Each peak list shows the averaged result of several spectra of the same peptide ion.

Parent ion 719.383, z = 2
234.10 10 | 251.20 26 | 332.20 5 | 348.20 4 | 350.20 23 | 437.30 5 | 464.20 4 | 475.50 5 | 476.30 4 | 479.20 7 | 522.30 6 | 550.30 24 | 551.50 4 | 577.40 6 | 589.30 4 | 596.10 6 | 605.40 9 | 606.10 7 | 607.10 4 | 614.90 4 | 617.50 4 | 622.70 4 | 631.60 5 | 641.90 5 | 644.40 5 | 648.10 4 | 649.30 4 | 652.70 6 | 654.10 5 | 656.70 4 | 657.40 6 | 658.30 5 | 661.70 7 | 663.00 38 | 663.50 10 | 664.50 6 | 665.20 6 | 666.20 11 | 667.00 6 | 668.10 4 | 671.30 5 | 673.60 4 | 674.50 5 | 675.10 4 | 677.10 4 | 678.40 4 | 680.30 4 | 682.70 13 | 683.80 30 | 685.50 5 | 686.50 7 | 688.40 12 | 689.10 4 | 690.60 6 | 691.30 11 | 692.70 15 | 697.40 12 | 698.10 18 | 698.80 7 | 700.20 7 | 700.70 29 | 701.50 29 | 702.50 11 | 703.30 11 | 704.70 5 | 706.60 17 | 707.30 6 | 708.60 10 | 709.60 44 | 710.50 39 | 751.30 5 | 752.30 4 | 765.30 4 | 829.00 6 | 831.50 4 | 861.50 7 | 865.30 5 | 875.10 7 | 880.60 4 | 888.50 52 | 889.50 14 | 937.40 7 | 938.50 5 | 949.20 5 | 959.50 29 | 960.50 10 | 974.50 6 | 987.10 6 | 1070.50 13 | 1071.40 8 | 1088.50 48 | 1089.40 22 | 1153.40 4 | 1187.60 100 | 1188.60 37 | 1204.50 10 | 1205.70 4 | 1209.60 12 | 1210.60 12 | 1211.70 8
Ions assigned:
m/z 234.10: y2 +SK
m/z 464.20: y4 +DD
m/z 577.40: y5 +L
m/z 888.50: y8 +PTI
m/z 959.50: y9 +A
m/z 1088.50: y10 +E
m/z 1187.60: y11 +V
m/z 663.00: y12++ +H
m/z 251.20: b2 +IH
m/z 350.20: b3 +V
m/z 479.20: b4 +E
m/z 550.30: b5 +A
m/z 861.50: b8 +PTI
m/z 974.50: b9 +L
m/z 1204.50: b11 +DD
m/z 1070.50: y10-H2O
m/z 522.30: a5
m/z 889.50: y8 isotope
m/z 960.50: y9 isotope
m/z 1071.40: y10-H2O isotope
m/z 1089.40: y10 isotope
m/z 1188.60: y11 isotope
m/z 1205.70: b11 isotope
Possible peptides:
1. IHVEAPTILDDSK (confidence 99%)
Formula: C63H104N16O22 | Intensity explained: 44%

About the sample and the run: Sample: Schizosaccharomyces pombe. Frag. method: CID. Fragment masses are of low resolution, good to about 0.5 m/z.